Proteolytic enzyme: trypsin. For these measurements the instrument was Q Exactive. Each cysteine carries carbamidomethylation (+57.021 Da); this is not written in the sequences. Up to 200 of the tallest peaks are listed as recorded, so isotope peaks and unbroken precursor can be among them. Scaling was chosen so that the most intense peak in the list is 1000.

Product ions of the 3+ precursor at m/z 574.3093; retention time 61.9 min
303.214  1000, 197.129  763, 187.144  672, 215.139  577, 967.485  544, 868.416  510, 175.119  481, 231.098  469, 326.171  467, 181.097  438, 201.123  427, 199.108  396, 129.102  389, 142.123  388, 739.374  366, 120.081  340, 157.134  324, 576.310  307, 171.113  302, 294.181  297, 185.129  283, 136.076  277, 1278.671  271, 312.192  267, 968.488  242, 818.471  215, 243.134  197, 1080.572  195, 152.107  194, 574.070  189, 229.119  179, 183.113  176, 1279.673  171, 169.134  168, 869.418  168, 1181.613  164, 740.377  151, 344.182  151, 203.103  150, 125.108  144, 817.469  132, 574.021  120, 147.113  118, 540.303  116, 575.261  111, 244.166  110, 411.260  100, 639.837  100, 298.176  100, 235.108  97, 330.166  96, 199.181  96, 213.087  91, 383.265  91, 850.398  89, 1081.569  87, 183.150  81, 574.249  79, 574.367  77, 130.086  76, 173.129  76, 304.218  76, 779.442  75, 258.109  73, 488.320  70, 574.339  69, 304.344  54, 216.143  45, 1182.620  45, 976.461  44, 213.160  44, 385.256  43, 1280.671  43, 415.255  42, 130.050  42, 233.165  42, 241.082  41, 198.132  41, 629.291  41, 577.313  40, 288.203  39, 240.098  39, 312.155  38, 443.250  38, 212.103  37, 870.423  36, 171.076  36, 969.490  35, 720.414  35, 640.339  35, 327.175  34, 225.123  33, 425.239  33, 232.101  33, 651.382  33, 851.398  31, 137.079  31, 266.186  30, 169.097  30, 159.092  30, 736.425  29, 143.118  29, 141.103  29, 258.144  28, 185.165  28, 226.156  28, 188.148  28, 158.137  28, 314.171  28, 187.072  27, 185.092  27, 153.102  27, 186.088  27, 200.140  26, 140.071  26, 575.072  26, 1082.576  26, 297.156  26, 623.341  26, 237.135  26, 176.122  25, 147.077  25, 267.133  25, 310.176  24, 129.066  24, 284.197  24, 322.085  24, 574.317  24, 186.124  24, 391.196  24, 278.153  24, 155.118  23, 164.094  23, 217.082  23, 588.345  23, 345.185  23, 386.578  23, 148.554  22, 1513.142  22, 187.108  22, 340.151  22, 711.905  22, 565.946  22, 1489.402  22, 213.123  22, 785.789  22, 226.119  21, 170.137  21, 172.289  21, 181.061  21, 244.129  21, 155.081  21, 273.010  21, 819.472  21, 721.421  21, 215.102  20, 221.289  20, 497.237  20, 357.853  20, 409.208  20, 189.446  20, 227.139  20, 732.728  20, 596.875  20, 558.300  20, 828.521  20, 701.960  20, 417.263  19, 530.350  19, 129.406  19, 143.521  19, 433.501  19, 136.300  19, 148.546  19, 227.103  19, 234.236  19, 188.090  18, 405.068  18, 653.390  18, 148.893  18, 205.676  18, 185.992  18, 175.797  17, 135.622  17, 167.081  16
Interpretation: LTEVPTIVEYGTDKR
Conf.: confident
Formula: C76H125N19O26; Monoisotopic mass: 1719.9043 Da; Precursor error: +1.0 ppm; Bonds covered: 11 of 14
Peak identities: [(136.076, "immonium Y"), (137.079, "immonium Y 13C"), (171.113, "internal PT-CO"), (175.119, "y1+"), (176.122, "y1+ 13C"), (181.097, "internal PT-H2O"), (185.165, "internal IV-CO"), (187.144, "a2+"), (188.148, "a2+ 13C"), (197.129, "b2-H2O+"), (198.132, "b2-H2O+ 13C"), (199.108, "internal PT"), (201.123, "internal EV-CO"), (203.103, "internal TE-CO"), (213.087, "internal TE-H2O"), (213.160, "internal IV"), (215.139, "b2+"), (216.143, "b2+ 13C"), (217.082, "internal TD"), (229.119, "internal EV"), (231.098, "internal TE"), (232.101, "internal TE 13C"), (244.129, "internal DK"), (294.181, "internal PTI-H2O"), (298.176, "internal VPT"), (303.214, "y2+"), (304.218, "y2+ 13C"), (312.155, "internal TEV-H2O"), (312.192, "internal PTI"), (326.171, "b3-H2O+"), (327.175, "b3-H2O+ 13C"), (330.166, "internal TEV"), (344.182, "b3+"), (345.185, "b3+ 13C"), (411.260, "internal VPTI"), (415.255, "a4+"), (425.239, "b4-H2O+"), (443.250, "b4+"), (540.303, "b5+"), (558.300, "y5-H2O+"), (576.310, "y5+"), (577.313, "y5+ 13C"), (623.341, "b6-H2O+"), (639.837, "y11++"), (640.339, "y11++ 13C"), (736.425, "b7-H2O+"), (739.374, "y6+"), (740.377, "y6+ 13C"), (850.398, "y7-H2O+"), (851.398, "y7-H2O+ 13C"), (868.416, "y7+"), (869.418, "y7+ 13C"), (870.423, "y7+ 13C2"), (967.485, "y8+"), (968.488, "y8+ 13C"), (969.490, "y8+ 13C2"), (1080.572, "y9+"), (1081.569, "y9+ 13C"), (1082.576, "y9+ 13C2"), (1181.613, "y10+"), (1182.620, "y10+ 13C"), (1278.671, "y11+"), (1279.673, "y11+ 13C"), (1280.671, "y11+ 13C2")]